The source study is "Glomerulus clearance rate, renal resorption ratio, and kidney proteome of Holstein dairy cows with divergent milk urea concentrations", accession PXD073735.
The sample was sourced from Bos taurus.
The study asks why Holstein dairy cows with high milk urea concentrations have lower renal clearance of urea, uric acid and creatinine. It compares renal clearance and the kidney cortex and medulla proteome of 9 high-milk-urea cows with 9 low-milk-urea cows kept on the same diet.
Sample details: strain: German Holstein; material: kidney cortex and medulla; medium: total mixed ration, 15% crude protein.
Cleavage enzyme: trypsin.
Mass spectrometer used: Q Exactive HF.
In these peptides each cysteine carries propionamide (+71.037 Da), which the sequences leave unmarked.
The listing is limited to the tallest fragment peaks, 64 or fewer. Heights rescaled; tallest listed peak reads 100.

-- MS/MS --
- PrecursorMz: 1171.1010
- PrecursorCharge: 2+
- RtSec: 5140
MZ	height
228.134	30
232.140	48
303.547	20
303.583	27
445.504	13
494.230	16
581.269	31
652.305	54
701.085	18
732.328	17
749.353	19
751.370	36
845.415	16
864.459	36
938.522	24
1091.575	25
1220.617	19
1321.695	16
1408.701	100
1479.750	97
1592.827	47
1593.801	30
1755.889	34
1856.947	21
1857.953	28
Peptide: LNWATYLASTENIIVASFDGR (very likely, 90%)
Monoisotopic mass: 2340.1750 Da | Precursor mass error: +5.3 ppm | Matched intensity: 84% | Species: Bos taurus | Observed mass: 2340.187 Da | Order taken from the database: L1-N2, W3-A4, N12-I13, F18-D19, G20-R21
What each peak is: 1408.70 [y13] | 1479.75 [y14] | 652.31 [y6] | 232.14 [y2] | 1592.83 [y15] | 864.46 [y8] | 751.37 [y7] | 1755.89 [y16] | 581.27 [y5] | 228.13 [b2] | 1857.95 [y17 iso1] | 1091.58 [y10] | 1856.95 [y17] | 749.35 [b6] | 1220.62 [y11] | 732.33 [b6-NH3] | 1321.70 [y12] | 845.42 [b7-NH3] | 494.23 [y4]